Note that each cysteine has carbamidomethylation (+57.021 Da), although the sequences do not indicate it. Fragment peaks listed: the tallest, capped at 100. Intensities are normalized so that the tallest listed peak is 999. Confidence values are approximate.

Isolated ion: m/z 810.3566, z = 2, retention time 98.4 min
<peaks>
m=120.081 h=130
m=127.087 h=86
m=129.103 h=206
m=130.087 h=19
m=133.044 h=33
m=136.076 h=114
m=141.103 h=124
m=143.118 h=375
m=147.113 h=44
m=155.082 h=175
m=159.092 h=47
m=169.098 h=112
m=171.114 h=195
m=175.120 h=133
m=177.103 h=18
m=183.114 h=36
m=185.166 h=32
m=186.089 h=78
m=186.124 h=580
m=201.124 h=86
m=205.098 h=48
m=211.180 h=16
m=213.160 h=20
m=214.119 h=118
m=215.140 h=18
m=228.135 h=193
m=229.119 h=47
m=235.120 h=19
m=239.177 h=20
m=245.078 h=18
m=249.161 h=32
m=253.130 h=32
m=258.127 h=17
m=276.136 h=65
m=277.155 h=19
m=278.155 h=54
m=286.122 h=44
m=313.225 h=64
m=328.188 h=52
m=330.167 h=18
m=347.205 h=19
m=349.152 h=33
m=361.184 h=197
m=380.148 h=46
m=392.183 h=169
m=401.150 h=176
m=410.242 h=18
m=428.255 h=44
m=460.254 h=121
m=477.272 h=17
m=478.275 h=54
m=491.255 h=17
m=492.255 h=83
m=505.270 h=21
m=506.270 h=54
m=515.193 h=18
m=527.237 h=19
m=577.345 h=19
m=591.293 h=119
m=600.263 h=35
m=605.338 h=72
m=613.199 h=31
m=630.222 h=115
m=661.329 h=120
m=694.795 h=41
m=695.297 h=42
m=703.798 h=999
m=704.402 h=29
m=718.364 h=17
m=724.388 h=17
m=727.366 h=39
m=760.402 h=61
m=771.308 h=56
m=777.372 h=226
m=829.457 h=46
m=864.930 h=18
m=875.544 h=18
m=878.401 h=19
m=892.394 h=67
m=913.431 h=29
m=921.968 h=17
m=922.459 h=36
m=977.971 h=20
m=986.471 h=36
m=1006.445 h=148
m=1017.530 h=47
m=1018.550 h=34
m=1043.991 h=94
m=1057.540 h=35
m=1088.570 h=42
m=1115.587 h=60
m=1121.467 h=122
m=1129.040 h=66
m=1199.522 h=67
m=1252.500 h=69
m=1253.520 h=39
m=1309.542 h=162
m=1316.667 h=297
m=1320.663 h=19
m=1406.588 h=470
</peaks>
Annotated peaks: 175.120 = y1; 361.184 = y3; 460.254 = y4; 591.293 = y5; 777.372 = y6; 892.394 = y7; 1006.445 = y8; 1121.467 = y9; 1252.500 = y10; 1309.542 = y11; 1406.588 = y12; 703.798 = y12++; 214.119 = b2; 694.795 = y12-H2O++; 186.124 = a2; 127.087 = internal PG-CO; 155.082 = internal PG; 286.122 = internal PGM; 401.150 = internal PGMD; 515.193 = internal PGMDN; 630.222 = internal PGMDND; 159.092 = imm. W; 695.297 = y12-H2O++ 13C
What it could be:
1. NVPGMDNDWMVGER [0.99]
Elemental formula: C67H102N20O23S2
Precursor mass error: +7.3 ppm
Intensity explained: 49%
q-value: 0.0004
From protein: Endophilin-B1 (NEMVEDRAFT_v1g169360, A7SDK8)
Organism: Nematostella vectensis
Peptide ends: one end was not made by the enzyme
Order taken from the database: N1-V2, G12-E13

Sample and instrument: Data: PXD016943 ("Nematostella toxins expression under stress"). This one is from Nematostella vectensis. The study asks how abiotic stress affects venom (toxin) production in the sea anemone Nematostella vectensis from populations along a latitudinal cline. For proteomics, female polyps from a Massachusetts and a North Carolina population were exposed to a combined stress (heat, salinity, UV) or kept at control conditions, and their proteomes were compared by label-free quantification, with control and stress samples run in pairs and technical triplicates. Experimental condition: material: whole polyps (3 females pooled); strain: North Carolina population; treatment: control (20 °C, normal conditions). Protein cleavage by trypsin. Spectra were acquired by HCD fragmentation; the instrument was Q Exactive.